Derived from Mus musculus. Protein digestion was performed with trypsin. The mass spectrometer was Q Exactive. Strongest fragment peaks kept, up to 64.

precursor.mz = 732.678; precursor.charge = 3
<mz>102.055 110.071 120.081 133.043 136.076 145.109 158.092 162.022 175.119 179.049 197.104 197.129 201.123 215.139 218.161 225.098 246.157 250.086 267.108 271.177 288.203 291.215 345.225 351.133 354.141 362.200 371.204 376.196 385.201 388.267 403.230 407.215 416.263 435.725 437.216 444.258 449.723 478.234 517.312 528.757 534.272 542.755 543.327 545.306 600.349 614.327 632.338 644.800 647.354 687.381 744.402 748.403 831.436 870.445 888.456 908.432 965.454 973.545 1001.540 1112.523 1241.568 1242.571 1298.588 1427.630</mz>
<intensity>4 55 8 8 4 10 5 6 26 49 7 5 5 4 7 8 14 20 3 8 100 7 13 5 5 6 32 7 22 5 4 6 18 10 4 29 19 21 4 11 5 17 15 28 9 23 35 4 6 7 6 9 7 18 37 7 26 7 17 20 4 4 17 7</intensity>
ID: (+144.10)-TVAESHEGEFGC(+57.02)TLMDLR (near certain, 99%)
PTMs: an iTRAQ 4-plex tag on the N-terminus and carbamidomethylation on C12; Monoisotopic mass: 2195.0109 Da; Intensity explained: 66%; Backbone bonds with an ion: 17 of 17; Protein match: Plasma membrane calcium-transporting ATPase 4 (Atp2b4, Q6Q477); Organism: Mus musculus; Termini: one end was not made by the enzyme; Order taken from the database: none
Peak identities: y(2) (288.20) | H immonium (110.07) | b(5) (632.34) | b(4) (545.31) | y(1) (175.12) | y(8) (965.45) | b(5)-18 (614.33) | b(6)^2+ (385.20) | b(8)^2+ (478.23) | y(9) (1112.52) | b(7)^2+ (449.72) | b(3) (416.26) | b(9)^2+ (542.76) | y(11) (1298.59) | b(1) (246.16) | b(2) (345.23) | whole tag (145.11) | y(6) (748.40) | F immonium (120.08) | internal-SH (225.10) | C(cam) immonium (133.04) | y(2)-17 (271.18) | a(1) (218.16) | b(6)-18^2+ (376.20) | y(12) (1427.63) | internal-SH-28 (197.10) | y(7) (908.43) | y(5) (647.35) | internal-TL-18 (197.13) | a(3) (388.27) | internal-ESH (354.14) | y(4) (534.27) | y(1)-17 (158.09) | b(11)^2+ (644.80) | internal-TL (215.14) | E immonium (102.06) | y(3) (403.23) | y(10) iso1 (1242.57) | y(10) (1241.57) | a(4) (517.31) | internal-HE (267.11)